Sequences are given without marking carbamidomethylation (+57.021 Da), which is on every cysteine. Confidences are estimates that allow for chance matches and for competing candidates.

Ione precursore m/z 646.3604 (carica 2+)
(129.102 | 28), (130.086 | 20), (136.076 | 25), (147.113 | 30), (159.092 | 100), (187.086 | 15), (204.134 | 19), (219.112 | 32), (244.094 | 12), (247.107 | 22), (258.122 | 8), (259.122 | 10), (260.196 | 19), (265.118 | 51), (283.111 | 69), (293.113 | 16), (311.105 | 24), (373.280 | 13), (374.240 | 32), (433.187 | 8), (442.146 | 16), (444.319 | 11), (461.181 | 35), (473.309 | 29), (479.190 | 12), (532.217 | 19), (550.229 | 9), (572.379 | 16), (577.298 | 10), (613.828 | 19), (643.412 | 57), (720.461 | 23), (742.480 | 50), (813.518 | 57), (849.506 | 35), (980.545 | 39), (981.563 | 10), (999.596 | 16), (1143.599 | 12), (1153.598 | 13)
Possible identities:
1. EYWAVAVVGLGK - highly likely, 90%
Chemical formula: C62H94N14O16
Calculated mass: 1290.6972 Da
Error: +7.0 ppm
Backbone bonds with an ion: 9 of 11
Protein match: Cytosol aminopeptidase (S-Lap8, Q7K5K9)
Species: Drosophila melanogaster
Measured neutral mass: 1290.706 Da
Order taken from the database: E1-Y2, G9-L10
Fragment ions: 159.092: immonium W | 813.518: y9 | 643.412: y7 | 265.118: a2 | 742.480: y8 | 461.181: b3-18 | 374.240: y4 | 147.113: y1 | 473.309: y5 | 129.102: y1-18 | 136.076: immonium Y | 130.086: y1-17 | 204.134: y2 | 532.217: b4-18 | 572.379: y6 | 999.596: y10 | 293.113: b2 | 479.190: b3 | 550.229: b4 | 258.122: int(WA)
Probably mixed in: M[+15.9949]YMEYLALIK, 2+, precursor 645.83. Ions: 260.196: y2 | 311.105: b2 | 373.280: y3 | 442.146: b3 | 444.319: y4 | 720.461: y6 | 849.506: y7 | 980.545: y8

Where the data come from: The sample comes from Drosophila melanogaster. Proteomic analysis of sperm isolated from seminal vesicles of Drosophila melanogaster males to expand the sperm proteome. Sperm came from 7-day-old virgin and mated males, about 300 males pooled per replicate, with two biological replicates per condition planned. Experimental condition: strain: w1118; material: sperm from seminal vesicles; time: 7 days old; medium: cornmeal medium. The digestion used trypsin. Data were collected on Q Exactive.